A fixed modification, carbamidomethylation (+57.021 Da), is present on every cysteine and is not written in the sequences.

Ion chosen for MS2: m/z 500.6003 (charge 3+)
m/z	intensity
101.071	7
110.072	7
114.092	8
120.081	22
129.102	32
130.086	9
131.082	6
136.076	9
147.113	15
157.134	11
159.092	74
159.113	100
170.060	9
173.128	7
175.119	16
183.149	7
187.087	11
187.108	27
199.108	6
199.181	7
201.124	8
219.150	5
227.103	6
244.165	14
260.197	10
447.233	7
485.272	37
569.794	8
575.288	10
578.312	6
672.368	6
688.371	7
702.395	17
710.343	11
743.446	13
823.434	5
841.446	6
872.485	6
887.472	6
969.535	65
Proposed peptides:
1) SVSAWPETRPEIK | 99%
Chemical formula: C67H106N18O21; Monoisotopic mass: 1498.7780 Da; Mass error: +0.7 ppm; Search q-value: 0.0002; Precursor neutral mass: 1498.779 Da
Identified fragments: 147.113 [y1]; 260.197 [y2]; 743.446 [y6]; 872.485 [y7]; 969.535 [y8]; 485.272 [y8^2]; 578.312 [y9^2]; 187.108 [b2]; 129.102 [y1-H2O]; 130.086 [y1-NH3]; 569.794 [y9-NH3^2]; 159.113 [a2]; 199.108 [int PE-CO]; 227.103 [int PE]; 710.343 [int PETRPE]; 159.092 [immonium W]

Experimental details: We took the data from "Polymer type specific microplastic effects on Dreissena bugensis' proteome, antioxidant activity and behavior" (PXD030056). Species: Dreissena rostriformis bugensis. Conditions of this sample: material: digestive gland. Cleavage enzyme: trypsin. Instrument for these spectra: Q Exactive HF-X.